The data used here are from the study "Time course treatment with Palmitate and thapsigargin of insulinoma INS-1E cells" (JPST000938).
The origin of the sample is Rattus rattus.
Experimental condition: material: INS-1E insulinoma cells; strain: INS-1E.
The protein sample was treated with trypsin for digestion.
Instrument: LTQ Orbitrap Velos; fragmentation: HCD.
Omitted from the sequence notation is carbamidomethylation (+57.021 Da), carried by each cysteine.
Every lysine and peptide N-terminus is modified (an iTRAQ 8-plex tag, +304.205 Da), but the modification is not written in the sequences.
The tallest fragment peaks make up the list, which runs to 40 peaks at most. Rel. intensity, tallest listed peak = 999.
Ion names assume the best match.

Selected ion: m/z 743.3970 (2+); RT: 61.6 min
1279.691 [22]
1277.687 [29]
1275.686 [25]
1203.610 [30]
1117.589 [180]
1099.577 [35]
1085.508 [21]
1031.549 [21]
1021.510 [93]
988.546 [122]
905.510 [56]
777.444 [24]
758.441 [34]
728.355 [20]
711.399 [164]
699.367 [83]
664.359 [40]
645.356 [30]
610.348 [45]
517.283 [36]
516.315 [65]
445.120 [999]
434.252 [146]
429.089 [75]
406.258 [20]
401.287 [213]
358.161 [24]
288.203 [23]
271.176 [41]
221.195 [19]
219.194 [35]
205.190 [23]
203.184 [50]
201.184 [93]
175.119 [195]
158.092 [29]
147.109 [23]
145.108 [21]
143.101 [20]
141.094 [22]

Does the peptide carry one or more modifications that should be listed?
Yes. What should be reported: oxidation on M2.

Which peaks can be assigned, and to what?
175.12 y1 +R
288.20 y2 +L
401.29 y3 +I
516.32 y4 +D
645.36 y5 +E
758.44 y6 +L
905.51 y7 +F
434.25 b1 +E
728.36 b3 +M[Oxidation]F
1085.51 b6 +LED
158.09 y1-NH3
271.18 y2-NH3
988.55 y8-CH4SO
664.36 b3-CH4SO
777.44 b4-CH4SO
1021.51 b6-CH4SO
406.26 a1
711.40 precursor-CH4SO++
358.16 LED internal

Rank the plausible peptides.
EM[Oxidation]FLEDILR
Estimated probability: 99%

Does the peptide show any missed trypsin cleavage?
Missed sites: 0.

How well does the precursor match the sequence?
That is an error of -3.8 ppm, since the calculated m/z is 743.3999.